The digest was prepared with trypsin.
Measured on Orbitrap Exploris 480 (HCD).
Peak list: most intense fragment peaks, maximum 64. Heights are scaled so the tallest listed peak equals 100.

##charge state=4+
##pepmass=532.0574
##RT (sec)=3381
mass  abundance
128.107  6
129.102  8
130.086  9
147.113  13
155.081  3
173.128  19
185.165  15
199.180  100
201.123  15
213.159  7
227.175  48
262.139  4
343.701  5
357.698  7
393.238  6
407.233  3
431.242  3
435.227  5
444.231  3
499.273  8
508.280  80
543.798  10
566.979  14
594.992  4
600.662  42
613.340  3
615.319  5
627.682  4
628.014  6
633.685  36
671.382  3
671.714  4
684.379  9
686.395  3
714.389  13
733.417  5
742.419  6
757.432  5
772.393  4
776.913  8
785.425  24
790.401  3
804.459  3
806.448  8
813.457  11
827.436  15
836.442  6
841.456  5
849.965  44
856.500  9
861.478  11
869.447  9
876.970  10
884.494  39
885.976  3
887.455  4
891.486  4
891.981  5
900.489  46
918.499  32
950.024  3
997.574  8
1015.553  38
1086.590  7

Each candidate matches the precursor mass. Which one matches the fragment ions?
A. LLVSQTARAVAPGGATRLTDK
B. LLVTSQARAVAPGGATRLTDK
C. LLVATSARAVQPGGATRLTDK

Option: B; peptide: LLVTSQARAVAPGGATRLTDK. Match counts for b and y ions: 18 for A, 21 for B and 15 for C.

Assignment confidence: confident
Labelled peaks: y1-H2O at 129.102; y1-NH3 at 130.086; y1 at 147.113; internal PG at 155.081; internal VT-CO at 173.128; internal LV-CO at 185.165; a2 at 199.180; internal VT at 201.123; internal LV at 213.159; b2 at 227.175; y2 at 262.139; y8^2 at 431.242; y10-H2O^2 at 499.273; y10^2 at 508.280; y11^2 at 543.798; y17^3 at 566.979; y18^3 at 600.662; y19^3 at 633.685; y20^3 at 671.382; y20^3 isotope at 671.714; y6 at 733.417; y15^2 at 742.419; y7 at 804.459; y16^2 at 806.448; y17-NH3^2 at 841.456; y17^2 at 849.965; y8 at 861.478; y18-H2O^2 at 891.486; y18-NH3^2 at 891.981; y18^2 at 900.489; y9 at 918.499; y19^2 at 950.024; y10 at 1015.553; y11 at 1086.590